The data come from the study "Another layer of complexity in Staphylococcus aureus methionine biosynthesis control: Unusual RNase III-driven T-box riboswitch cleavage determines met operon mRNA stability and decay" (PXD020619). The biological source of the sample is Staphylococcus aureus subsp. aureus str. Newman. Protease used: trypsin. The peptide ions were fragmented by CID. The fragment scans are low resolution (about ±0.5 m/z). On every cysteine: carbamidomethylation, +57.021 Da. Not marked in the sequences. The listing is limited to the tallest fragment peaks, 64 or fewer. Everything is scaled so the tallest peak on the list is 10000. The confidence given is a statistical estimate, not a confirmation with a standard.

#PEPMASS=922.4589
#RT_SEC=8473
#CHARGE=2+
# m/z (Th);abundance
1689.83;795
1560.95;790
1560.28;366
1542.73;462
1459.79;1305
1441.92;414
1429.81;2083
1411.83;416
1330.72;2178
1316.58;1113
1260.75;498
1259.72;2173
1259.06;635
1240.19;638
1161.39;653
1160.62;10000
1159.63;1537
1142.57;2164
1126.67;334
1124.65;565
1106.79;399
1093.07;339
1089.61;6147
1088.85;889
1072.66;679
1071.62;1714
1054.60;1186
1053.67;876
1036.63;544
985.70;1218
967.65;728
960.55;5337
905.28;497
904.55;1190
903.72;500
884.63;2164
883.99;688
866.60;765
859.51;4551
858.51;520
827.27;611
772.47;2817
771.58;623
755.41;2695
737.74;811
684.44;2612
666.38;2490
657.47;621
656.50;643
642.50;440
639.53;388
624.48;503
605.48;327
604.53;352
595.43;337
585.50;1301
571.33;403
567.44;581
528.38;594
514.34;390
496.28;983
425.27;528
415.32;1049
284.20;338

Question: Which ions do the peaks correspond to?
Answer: 1160.62 y10; 1089.61 y9; 960.55 y8; 859.51 y7; 772.47 y6; 755.41 y6-17 or b8; 684.44 b7; 1330.72 y12; 1259.72 y11; 884.63 b9; 1142.57 y10-18; 1429.81 b14; 1071.62 y9-18; 1159.63 a12; 1459.79 y13; 585.50 b6; 985.70 b10; 1054.60 b11-18; 415.32 y3; 496.28 b5-18; 1689.83 b16; 1560.95 b15; 866.60 b9-18; 967.65 b10-18; 656.50 a7; 657.47 y5; 528.38 y4; 567.44 b6-18; 1260.75 y11 isotope; 1411.83 b14-18; 514.34 b5; 639.53 y5-18; 284.20 y2

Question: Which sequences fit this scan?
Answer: {"ASLIEAVAETSDELMEK[Label:13C(6)15N(2)]": "99%"}

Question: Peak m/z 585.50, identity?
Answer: Peak m/z 585.50 -> b6: the first 6 residues (ASLIEA), charge 1+.